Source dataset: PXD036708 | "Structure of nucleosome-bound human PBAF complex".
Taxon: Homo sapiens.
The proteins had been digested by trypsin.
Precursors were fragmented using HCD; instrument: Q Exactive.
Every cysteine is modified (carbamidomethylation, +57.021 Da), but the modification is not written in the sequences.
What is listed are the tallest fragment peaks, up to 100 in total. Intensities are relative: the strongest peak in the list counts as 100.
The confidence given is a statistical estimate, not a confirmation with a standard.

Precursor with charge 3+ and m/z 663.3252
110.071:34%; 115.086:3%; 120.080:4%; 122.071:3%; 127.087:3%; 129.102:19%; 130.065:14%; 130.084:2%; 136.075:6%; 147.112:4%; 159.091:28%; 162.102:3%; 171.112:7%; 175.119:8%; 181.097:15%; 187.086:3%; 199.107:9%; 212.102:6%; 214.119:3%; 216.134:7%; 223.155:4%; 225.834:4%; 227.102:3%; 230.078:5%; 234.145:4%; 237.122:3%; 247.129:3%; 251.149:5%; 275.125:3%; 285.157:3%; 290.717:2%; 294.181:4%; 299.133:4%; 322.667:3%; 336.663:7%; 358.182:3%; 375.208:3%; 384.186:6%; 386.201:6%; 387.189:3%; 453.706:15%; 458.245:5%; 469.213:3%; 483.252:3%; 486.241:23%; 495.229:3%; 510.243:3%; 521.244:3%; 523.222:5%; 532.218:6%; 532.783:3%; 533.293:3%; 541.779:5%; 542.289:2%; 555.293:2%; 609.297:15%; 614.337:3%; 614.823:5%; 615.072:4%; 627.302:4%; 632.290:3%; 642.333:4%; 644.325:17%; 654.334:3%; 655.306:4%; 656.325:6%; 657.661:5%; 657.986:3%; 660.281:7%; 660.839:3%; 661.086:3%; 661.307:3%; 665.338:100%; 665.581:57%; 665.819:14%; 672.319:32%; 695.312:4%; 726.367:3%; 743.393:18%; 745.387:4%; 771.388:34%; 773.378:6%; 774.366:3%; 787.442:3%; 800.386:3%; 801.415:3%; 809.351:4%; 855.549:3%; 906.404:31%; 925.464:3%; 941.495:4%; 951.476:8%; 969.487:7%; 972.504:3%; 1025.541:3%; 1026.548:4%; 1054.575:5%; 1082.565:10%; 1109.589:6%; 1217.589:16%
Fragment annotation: 110.071 imm. H, 771.388 b6, 672.319 b5, 906.404 y8, 159.091 imm. W, 486.241 b4, 743.393 a6, 644.325 a5, 1217.589 y11, 453.706 y8²⁺, 609.297 y11²⁺, 1082.565 b9, 951.476 b8-H2O, 660.281 PNSSHH internal, 969.487 b8, 336.663 b5²⁺, 384.186 y3, 386.201 b6²⁺, 1054.575 a9, 523.222 PNSSH internal, 458.245 a4, 299.133 PNS internal, 809.351 y7, 695.312 y6, 941.495 a8, 358.182 b3, 469.213 b4-NH3, 521.244 y4, 247.129 y2, 532.783 b9-H2O²⁺, 510.243 y9²⁺
Proposed peptide: RNSQWVPTLPNSSHHLD
Probability: 99%
Formula: C86H130N28O27
Monoisotopic mass: 1986.9660 Da
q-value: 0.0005
Protein: SWI/SNF-related matrix-associated actin-dependent regulator of chromatin subfamily B member 1 (SMARCB1, Q12824)
Residues: 127-143
Neutral mass: 1986.954 Da
Specificity: one end was not made by the enzyme
Residues the ladder does not order: R1-S3, P7-T8, L16-D17